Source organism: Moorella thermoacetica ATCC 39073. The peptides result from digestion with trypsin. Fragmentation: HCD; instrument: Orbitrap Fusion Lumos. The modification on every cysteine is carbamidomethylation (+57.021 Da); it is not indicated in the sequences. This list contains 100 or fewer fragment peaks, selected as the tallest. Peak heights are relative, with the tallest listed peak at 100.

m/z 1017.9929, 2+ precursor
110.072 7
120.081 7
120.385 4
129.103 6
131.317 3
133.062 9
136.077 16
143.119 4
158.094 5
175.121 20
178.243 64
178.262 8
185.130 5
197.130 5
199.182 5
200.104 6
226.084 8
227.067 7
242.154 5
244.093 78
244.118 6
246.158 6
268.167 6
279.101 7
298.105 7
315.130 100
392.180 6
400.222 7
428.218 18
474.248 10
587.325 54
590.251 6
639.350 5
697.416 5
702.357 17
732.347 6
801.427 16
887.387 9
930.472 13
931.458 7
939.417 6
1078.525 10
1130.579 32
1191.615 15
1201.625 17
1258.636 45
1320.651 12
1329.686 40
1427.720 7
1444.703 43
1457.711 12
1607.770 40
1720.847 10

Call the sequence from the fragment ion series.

The precursor at m/z 1017.9929, charge 2+, has a neutral mass of 2033.971 Da.

Beginning at water plus a proton (19.018), read the y ions from the C-terminus:
y1 175.121: +156.103 = R
y2 246.158: +71.037 = A
y4 474.248: +228.090 = a mass that would fit M + P, or N + N
y5 587.325: +113.077 = L/I
y6 702.357: +115.032 = D
y7 801.427: +99.070 = V
y8 930.472: +129.045 = E
y10 1130.579: +200.107 = a mass that would fit L/I + S, or T + V
y11 1201.625: +71.046 = A
y12 1258.636: +57.011 = G
y13 1329.686: +71.050 = A
y14 1444.703: +115.017 = D
y15 1607.770: +163.067 = Y
y16 1720.847: +113.077 = L/I
Difference between MH+ and the last y ion: 314.13 = a mass that would fit Q + W

b series (read from the N-terminus; start 1.007, a proton):
b2 244.093: +243.086 = a mass that would fit D + Q, or E + N, or G + W
b3 315.130: +71.037 = A
b4 428.218: +113.088 = L/I

Putting the steps together: <gap 243.086>ALYDAGA<gap 200.107>EVDL<gap 228.090>AR. This is not a full sequence. Each L may be isoleucine.

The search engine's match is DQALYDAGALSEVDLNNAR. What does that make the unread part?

243.086: DQ, 243.086 by calculation
200.107: LS, 200.116 by calculation
228.090: NN, 228.086 by calculation
Total: 2033.965 Da calculated, 2033.971 Da from the precursor.

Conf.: very strong
Ions assigned:
136.077	imm(Y)
158.094	y_1-NH3
175.121	y_1
185.130	int AL
200.104	int QA
226.084	b_2-H2O
227.067	b_2-NH3
242.154	int GAL
244.093	b_2
246.158	y_2
279.101	int YD
298.105	b_3-NH3
315.130	b_3
400.222	a_4
428.218	b_4
474.248	y_4
587.325	y_5
702.357	y_6
801.427	y_7
887.387	b_9-H2O
930.472	y_8
1130.579	y_10
1201.625	y_11
1258.636	y_12
1329.686	y_13
1444.703	y_14
1607.770	y_15
1720.847	y_16